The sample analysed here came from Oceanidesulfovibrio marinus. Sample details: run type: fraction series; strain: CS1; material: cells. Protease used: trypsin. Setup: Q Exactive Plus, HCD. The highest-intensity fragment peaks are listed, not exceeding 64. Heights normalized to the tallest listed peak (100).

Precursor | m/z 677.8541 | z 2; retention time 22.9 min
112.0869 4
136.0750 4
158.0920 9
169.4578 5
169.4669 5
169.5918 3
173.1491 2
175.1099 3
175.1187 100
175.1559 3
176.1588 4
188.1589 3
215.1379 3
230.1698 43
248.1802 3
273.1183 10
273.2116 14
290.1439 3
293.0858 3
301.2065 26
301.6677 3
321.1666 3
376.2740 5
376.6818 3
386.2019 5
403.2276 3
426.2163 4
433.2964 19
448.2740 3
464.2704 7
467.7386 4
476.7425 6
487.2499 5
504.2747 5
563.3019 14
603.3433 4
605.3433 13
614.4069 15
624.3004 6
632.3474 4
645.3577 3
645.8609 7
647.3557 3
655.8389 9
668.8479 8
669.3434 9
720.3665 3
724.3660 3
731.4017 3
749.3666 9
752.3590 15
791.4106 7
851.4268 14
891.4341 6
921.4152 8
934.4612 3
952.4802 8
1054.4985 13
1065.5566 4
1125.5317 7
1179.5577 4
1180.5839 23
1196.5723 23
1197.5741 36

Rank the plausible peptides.
- [TMT6plex]-AYC[Carbamidomethyl]QVTLDR (0.99)

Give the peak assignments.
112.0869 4 imm R-NH3
136.0750 4 imm Y
158.0920 9 y(1)-NH3+
169.4578 5 unassigned
169.4669 5 unassigned
169.5918 3 unassigned
173.1491 2 unassigned
175.1099 3 unassigned
175.1187 100 y(1)+
175.1559 3 unassigned
176.1588 4 unassigned
188.1589 3 unassigned
215.1379 3 internal TL
230.1698 43 cleaved tag
248.1802 3 unassigned
273.1183 10 y(2)-NH3+
273.2116 14 a(1)+
290.1439 3 y(2)+
293.0858 3 unassigned
301.2065 26 b(1)+
301.6677 3 unassigned
321.1666 3 unassigned
376.2740 5 unassigned
376.6818 3 unassigned
386.2019 5 y(3)-NH3+
403.2276 3 y(3)+
426.2163 4 unassigned
433.2964 19 unassigned
448.2740 3 unassigned
464.2704 7 b(2)+
467.7386 4 unassigned
476.7425 6 unassigned
487.2499 5 y(4)-NH3+
504.2747 5 y(4)+
563.3019 14 unassigned
603.3433 4 y(5)+
605.3433 13 unassigned
614.4069 15 unassigned
624.3004 6 b(3)+
632.3474 4 unassigned
645.3577 3 unassigned
645.8609 7 unassigned
647.3557 3 unassigned
655.8389 9 unassigned
668.8479 8 precursor-H2O++
669.3434 9 precursor-NH3++
720.3665 3 unassigned
724.3660 3 a(4)+
731.4017 3 y(6)+
749.3666 9 unassigned
752.3590 15 b(4)+
791.4106 7 unassigned
851.4268 14 b(5)+
891.4341 6 y(7)+
921.4152 8 unassigned
934.4612 3 b(6)-H2O+
952.4802 8 b(6)+
1054.4985 13 y(8)+
1065.5566 4 b(7)+
1125.5317 7 unassigned
1179.5577 4 unassigned
1180.5839 23 b(8)+
1196.5723 23 unassigned
1197.5741 36 unassigned

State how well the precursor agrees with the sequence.
Referenced to the computed m/z of 677.8530, the error is +1.7 ppm.

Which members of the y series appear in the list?
y1, y2, y3, y4, y5, y6, y7 and y8.